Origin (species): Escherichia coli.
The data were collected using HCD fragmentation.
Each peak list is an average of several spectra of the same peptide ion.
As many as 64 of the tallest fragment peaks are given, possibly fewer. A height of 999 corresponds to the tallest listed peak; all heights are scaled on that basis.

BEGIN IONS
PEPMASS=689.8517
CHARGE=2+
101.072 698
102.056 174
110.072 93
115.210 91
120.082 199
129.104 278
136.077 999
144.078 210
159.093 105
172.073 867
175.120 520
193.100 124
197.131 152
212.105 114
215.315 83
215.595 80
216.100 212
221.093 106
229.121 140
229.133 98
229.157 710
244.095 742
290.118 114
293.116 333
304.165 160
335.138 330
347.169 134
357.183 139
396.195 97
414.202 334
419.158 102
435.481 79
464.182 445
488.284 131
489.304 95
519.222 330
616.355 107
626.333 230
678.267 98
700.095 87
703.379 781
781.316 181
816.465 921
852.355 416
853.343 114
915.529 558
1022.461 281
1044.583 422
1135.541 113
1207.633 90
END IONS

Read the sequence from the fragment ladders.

The 2+ precursor ion, m/z 689.8517, has neutral mass 1377.689 Da.

The y-ion series, read from the C-terminus, with a start of 19.018 (water plus a proton):
y1 175.120: +156.102 = R
y2 304.165: +129.045 = E
y4 488.284: +184.119 = a gap that fits A + L/I (order open)
y5 616.355: +128.071 = Q
y6 703.379: +87.024 = S
y7 816.465: +113.086 = L/I
y8 915.529: +99.064 = V
y9 1044.583: +129.054 = E
y10 1207.633: +163.050 = Y
Gap from the last y ion to MH+: 171.06 = a gap that fits G + N (order open)

With a proton (1.007) as the starting point, the b ladder from the N-terminus reads:
b2 172.073: +171.066 = a gap that fits G + N (order open)
b3 335.138: +163.065 = Y
b4 464.182: +129.044 = E

Reading, N- to C-terminus: [171.066]YEVLSQ[184.119]ER (unresolved stretches are given as masses). L stands for leucine or isoleucine, which have the same mass.

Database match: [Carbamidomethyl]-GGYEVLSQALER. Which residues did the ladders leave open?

The gap of 171.066 is [Carbamidomethyl]-GG, calculated 171.064.
The gap of 184.119 is AL, calculated 184.121.
The whole peptide comes to 1377.689 Da, against 1377.689 measured.

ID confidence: high
Peaks accounted for: 101.072 imm Q, 102.056 imm E, 136.077 imm Y, 144.078 a2, 172.073 b2, 175.120 y1, 193.100 int(GY-CO), 216.100 int(SQ), 221.093 int(GY), 229.121 int(EV), 293.116 int(YE), 304.165 y2, 335.138 b3, 464.182 b4, 488.284 y4, 616.355 y5, 703.379 y6, 816.465 y7, 915.529 y8, 1044.583 y9, 1207.633 y10